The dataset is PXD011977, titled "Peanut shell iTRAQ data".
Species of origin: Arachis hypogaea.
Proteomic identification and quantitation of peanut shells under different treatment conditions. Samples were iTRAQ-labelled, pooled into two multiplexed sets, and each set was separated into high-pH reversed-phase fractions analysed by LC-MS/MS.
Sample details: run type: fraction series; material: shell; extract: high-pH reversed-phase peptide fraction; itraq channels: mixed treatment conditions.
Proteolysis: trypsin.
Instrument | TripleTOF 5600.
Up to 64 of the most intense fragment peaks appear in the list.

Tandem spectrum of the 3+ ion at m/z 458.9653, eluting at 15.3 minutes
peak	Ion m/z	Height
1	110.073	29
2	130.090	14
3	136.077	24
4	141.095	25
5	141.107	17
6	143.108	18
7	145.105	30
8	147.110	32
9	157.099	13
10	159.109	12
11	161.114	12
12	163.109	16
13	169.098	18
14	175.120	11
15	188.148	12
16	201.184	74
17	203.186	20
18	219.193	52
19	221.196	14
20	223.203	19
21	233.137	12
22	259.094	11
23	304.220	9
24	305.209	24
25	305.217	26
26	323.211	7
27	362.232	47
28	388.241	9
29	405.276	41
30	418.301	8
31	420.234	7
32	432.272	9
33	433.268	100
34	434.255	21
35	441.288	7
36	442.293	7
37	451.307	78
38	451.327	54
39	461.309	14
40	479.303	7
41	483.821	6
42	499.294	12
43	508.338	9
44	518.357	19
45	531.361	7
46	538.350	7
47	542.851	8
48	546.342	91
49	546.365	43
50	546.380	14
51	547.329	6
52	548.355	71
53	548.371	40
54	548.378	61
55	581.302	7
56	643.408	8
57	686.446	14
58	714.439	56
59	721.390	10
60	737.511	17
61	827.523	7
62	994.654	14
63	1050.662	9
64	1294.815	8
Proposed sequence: [iTRAQ8plex]-GAIPALPK[iTRAQ8plex]
How sure: firm, 98%
Modifications: an iTRAQ 8-plex tag on the N-terminus and an iTRAQ 8-plex tag on K8
Formula: C50[13C]14H111N15[15N]2O15
Theoretical neutral mass: 1373.8856 Da
Mass error: -8.4 ppm
Neutral mass: 1373.874 Da
Marked peaks: 451.327 y1; 548.371 y2; 362.232 b1; 433.268 b2; 546.365 b3; 643.408 b4; 714.439 b5; 827.523 b6; 405.276 a2; 518.357 a3; 686.446 a5; 305.209 tag ion